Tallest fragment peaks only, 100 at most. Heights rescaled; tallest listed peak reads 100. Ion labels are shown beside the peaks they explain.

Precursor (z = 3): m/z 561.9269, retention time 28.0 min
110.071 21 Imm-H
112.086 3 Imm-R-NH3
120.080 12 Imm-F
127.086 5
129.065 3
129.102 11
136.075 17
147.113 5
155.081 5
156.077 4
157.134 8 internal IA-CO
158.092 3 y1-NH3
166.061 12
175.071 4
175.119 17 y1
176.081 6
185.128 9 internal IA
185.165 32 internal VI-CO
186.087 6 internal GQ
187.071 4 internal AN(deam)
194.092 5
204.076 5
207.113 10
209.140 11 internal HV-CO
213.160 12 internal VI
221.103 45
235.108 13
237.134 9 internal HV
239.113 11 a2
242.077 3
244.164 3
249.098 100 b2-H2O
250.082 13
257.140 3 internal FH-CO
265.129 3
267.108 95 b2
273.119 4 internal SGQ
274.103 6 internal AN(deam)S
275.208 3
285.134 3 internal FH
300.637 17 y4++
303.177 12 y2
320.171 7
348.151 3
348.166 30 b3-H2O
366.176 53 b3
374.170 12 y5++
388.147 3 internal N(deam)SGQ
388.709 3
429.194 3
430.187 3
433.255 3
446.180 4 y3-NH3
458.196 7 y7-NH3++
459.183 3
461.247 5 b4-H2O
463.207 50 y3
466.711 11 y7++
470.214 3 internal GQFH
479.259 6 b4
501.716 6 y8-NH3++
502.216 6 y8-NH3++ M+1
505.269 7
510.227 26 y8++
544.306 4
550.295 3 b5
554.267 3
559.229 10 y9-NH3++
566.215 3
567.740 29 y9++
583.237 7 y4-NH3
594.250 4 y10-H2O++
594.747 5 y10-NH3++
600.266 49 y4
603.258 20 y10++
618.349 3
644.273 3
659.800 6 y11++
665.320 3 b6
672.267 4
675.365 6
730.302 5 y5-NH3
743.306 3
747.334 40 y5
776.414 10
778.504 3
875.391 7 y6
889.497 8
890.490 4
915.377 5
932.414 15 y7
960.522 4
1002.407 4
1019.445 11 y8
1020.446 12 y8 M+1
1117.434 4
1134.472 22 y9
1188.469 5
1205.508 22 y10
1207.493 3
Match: EHVIAN(deam)SGQFHC(cam)QR, probability 0.99
Elemental formula: C70H106N24O23S
Calculated monoisotopic mass: 1682.7583 Da
Explained intensity: 76%
Source protein: Nck-associated protein 1-like (NCKAP1L, P55160)

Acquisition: The sample originates from Homo sapiens. Digestion was done with trypsin. Note that fragmentation was by HCD.